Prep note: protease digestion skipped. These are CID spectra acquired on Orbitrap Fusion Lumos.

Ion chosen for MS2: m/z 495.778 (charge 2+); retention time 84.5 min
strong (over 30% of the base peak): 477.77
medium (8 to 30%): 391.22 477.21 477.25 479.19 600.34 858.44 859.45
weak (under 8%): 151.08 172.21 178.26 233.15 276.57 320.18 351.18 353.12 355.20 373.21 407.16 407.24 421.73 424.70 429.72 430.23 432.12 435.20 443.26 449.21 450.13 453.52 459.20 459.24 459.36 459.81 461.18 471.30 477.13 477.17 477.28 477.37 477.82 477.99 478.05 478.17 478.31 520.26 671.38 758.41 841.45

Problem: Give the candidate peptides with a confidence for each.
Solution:
1) LPFLEASTL (99%)

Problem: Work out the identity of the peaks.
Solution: 600.34: b5; 859.45: b8; 391.22: y4; 758.41: b7; 373.21: y4-H2O; 671.38: b6; 471.30: b4; 520.26: y5; 233.15: y2; 320.18: y3; 841.45: b8-H2O